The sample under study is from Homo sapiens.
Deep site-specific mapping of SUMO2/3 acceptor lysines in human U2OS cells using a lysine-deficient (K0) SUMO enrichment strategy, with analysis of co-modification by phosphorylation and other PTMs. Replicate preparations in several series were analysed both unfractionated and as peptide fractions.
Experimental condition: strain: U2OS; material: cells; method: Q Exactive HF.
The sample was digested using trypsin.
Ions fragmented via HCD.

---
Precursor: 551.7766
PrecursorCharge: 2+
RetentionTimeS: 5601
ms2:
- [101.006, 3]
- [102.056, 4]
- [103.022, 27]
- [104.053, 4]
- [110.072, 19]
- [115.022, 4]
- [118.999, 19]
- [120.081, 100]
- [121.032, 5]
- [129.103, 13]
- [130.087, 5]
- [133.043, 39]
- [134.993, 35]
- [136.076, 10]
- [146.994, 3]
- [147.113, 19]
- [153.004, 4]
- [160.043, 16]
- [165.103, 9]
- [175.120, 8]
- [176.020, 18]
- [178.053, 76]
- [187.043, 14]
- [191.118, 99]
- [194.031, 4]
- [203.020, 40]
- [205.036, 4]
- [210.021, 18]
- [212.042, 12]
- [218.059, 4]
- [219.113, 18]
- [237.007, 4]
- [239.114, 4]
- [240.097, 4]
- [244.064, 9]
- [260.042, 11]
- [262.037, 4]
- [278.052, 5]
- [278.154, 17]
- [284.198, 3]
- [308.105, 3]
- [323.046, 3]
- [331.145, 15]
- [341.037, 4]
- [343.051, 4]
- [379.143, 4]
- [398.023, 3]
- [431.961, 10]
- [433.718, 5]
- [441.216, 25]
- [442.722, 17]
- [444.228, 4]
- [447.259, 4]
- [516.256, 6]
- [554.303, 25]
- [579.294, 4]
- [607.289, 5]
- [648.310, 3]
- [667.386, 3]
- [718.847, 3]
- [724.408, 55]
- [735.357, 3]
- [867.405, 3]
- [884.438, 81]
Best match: AFC[Carbamidomethyl]GILYMK, firm
Elemental formula: C51H79N11O12S2
Error: +3.2 ppm
From protein: MORC family CW-type zinc finger protein 4 (MORC4, Q8TE76)
Position in protein: 270-278
Taxon: Homo sapiens
Residues whose order the peaks leave open: none
Annotation: [(147.113, "y1"), (278.154, "y2"), (441.216, "y3"), (554.303, "y4"), (667.386, "y5"), (724.408, "y6"), (884.438, "y7"), (442.722, "y7^2"), (516.256, "y8^2"), (219.113, "b2"), (379.143, "b3"), (129.103, "y1-H2O"), (130.087, "y1-NH3"), (867.405, "y7-NH3"), (191.118, "a2"), (218.059, "int C[Carbamidomethyl]G"), (284.198, "int GIL"), (308.105, "int FC[Carbamidomethyl]"), (331.145, "int C[Carbamidomethyl]GI"), (444.228, "int C[Carbamidomethyl]GIL"), (447.259, "int GILY"), (104.053, "Imm-M"), (120.081, "Imm-F"), (133.043, "Imm-C(cam)"), (136.076, "Imm-Y")]